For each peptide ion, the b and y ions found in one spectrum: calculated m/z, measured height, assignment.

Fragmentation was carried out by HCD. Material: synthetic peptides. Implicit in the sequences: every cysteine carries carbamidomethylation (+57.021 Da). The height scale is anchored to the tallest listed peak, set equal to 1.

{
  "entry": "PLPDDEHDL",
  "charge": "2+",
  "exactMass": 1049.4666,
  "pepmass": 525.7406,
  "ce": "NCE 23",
  "mzs": [132.102,211.144,402.680,420.672,460.193,477.214,513.230,538.251,628.257,743.284,804.352,840.337,953.421],
  "intensities": [0.01,0.40,0.02,0.23,0.03,0.04,0.02,0.02,0.02,0.01,0.01,1.00,0.03],
  "ion": ["y1","b2","b7^2","y7^2","b8^2","y8^2","y4","b5","y5","y6","b7","y7","y8"]
}

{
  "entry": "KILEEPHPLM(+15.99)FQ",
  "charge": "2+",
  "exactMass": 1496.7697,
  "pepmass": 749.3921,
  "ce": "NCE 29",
  "mzs": [147.076,242.186,294.145,355.270,424.237,441.180,602.823,613.356,651.317,676.358,847.467,885.429,1014.471,1057.604,1143.514,1204.639,1256.598,1351.708],
  "intensities": [1.00,0.12,0.17,0.05,0.04,0.07,0.21,0.11,0.31,0.17,0.28,0.17,0.06,0.09,0.05,0.06,0.20,0.06],
  "ion": ["y1","b2","y2","b3","b7^2","y3","b10^2","b5","y5","b11^2","b7","y7","y8","b9","y9","b10","y10","b11"]
}

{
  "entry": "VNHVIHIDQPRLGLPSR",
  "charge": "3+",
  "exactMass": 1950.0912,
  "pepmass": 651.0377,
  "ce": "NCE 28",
  "mzs": [175.119,351.178,448.277,450.246,512.307,563.330,569.820,626.362,694.891,700.389,751.434,800.968,869.497,928.500],
  "intensities": [0.08,0.35,0.03,0.16,0.43,0.08,0.08,0.14,0.54,0.03,1.00,0.43,0.14,0.08],
  "ion": ["y1","b3","y8^2","b4","y9^2","b5","y10^2","y11^2","y12^2","b6","y13^2","y14^2","y15^2","b8"]
}

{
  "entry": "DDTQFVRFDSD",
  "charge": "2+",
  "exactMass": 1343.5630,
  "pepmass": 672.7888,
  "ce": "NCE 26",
  "mzs": [134.045,221.077,231.061,332.109,336.104,431.706,460.167,483.172,507.238,557.762,562.754,606.270,607.236,639.273,706.304,738.342,862.405,885.410,1009.474,1013.469,1114.516,1124.501,1211.533],
  "intensities": [0.06,0.26,0.24,0.15,0.03,0.01,0.12,0.04,0.03,0.07,0.01,0.03,0.17,0.64,0.05,0.53,0.17,1.00,0.08,0.25,0.09,0.24,0.02],
  "ion": ["y1","y2","b2","b3","y3","b7^2","b4","y4","y8^2","y9^2","b9^2","b10^2","b5","y5","b6","y6","b7","y7","b8","y8","y9","b9","b10"]
}

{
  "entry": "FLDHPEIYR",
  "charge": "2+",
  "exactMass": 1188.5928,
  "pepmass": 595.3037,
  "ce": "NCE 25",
  "mzs": [175.119,261.160,338.182,339.184,376.187,407.714,451.266,465.227,513.246,521.769,580.309,610.298,677.362,739.341,814.421,852.425,929.448,1015.488],
  "intensities": [0.07,0.08,0.03,0.02,0.06,0.41,0.05,0.42,0.35,0.19,0.04,0.01,1.00,0.04,0.16,0.02,0.27,0.04],
  "ion": ["y1","b2","y2","y5^2","b3","y6^2","y3","y7^2","b4","y8^2","y4","b5","y5","b6","y6","b7","y7","b8"]
}

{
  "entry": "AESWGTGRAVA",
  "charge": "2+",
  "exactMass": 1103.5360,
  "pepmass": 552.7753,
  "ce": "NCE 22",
  "mzs": [189.123,201.087,260.160,288.119,409.219,416.262,423.199,452.735,458.717,473.283,474.198,508.251,517.257,531.220,574.331,631.352,632.267,817.432,845.390,904.464,916.427,1015.496],
  "intensities": [0.09,0.48,0.02,0.26,0.11,0.02,0.02,0.52,0.38,0.20,0.11,0.76,0.05,0.06,0.21,1.00,0.03,0.32,0.06,0.57,0.27,0.03],
  "ion": ["y2","b2","y3","b3","y8^2","y4","b8^2","y9^2","b9^2","y5","b4","b10^2","y10^2","b5","y6","y7","b6","y8","b8","y9","b9","b10"]
}

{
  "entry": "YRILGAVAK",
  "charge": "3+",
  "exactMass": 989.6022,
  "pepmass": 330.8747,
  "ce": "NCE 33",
  "mzs": [147.113,159.113,218.150,317.218,320.172,388.255,433.256,445.277,546.340,558.361,603.361,674.398],
  "intensities": [0.37,0.03,0.55,0.18,1.00,0.06,0.31,0.25,0.03,0.01,0.14,0.04],
  "ion": ["y1","y3^2","y2","y3","b2","y4","b3","y5","b4","y6","b5","b6"]
}

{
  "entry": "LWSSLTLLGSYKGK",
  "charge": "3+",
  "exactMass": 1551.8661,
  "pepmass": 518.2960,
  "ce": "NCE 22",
  "mzs": [300.171,376.719,387.203,483.785,540.327,582.325,583.843,627.359,639.346,720.398,752.430,801.451],
  "intensities": [0.20,0.03,0.01,0.02,0.02,0.02,0.04,1.00,0.11,0.22,0.04,0.02],
  "ion": ["b2","y7^2","b3","y9^2","y10^2","y5","y11^2","y12^2","y6","y13^2","y7","b7"]
}

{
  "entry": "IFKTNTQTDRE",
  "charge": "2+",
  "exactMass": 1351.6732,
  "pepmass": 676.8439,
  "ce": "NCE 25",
  "mzs": [261.160,304.162,389.255,419.188,490.302,520.236,546.768,603.317,604.345,620.302,648.295,705.393,749.342,833.452,863.385,964.433,1049.526,1092.528,1239.596],
  "intensities": [0.12,0.11,0.08,0.03,0.10,0.07,1.00,0.09,0.04,0.50,0.07,0.02,0.10,0.02,0.22,0.61,0.04,0.26,0.02],
  "ion": ["b2","y2","b3","y3","b4","y4","y9^2","b10^2","b5","y10^2","y5","b6","y6","b7","y7","y8","b9","y9","y10"]
}

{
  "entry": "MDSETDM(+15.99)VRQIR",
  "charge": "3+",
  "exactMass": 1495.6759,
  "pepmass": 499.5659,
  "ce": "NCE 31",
  "mzs": [175.119,247.075,286.685,288.203,334.107,409.737,416.262,467.250,517.774,582.296,625.812,683.325],
  "intensities": [0.12,0.24,0.01,0.02,0.04,0.15,0.02,0.05,0.27,0.16,0.99,1.00],
  "ion": ["y1","b2","y4^2","y2","b3","y6^2","y3","y7^2","y8^2","y9^2","y10^2","y11^2"]
}